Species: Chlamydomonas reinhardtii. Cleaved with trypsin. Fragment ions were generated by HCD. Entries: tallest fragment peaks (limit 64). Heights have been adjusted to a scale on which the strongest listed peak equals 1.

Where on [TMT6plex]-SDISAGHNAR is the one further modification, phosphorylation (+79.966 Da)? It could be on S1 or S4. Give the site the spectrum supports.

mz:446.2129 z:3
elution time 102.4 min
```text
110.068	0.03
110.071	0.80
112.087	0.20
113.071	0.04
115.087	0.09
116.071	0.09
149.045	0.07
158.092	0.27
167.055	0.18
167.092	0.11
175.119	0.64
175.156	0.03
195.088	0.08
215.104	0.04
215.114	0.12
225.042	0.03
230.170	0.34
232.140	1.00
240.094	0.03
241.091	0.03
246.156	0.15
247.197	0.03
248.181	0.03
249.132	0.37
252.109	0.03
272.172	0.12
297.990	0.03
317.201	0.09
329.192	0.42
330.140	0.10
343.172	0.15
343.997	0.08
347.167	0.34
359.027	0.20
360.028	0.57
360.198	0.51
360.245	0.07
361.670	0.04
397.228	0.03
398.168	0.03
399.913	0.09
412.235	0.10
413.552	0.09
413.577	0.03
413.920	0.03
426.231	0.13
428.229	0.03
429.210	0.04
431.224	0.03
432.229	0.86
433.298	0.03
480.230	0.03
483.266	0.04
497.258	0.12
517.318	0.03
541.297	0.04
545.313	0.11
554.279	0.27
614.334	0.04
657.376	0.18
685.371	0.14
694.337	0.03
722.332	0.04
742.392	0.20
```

S4 accounts for b1 at 317.201, b2 at 432.229 and b3 at 545.313, which S1 cannot do. The modified residue is S4: [TMT6plex]-SDIS[Phospho]AGHNAR.

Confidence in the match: confident, 99%
Peaks accounted for: 110.071 -> Imm-H; 112.087 -> Imm-R-17; 158.092 -> y1-17; 167.092 -> int GH-28; 175.119 -> y1; 195.088 -> int GH; 230.170 -> tag ion; 246.156 -> y2; 249.132 -> y4^2; 252.109 -> int HN; 317.201 -> b1; 343.172 -> y3-17; 360.198 -> y3; 413.552 -> prec-98^3; 432.229 -> b2; 480.230 -> y4-17; 497.258 -> y4; 517.318 -> a3; 545.313 -> b3; 554.279 -> y5; 614.334 -> b4-98; 685.371 -> b5-98; 694.337 -> y7-98; 742.392 -> b6-98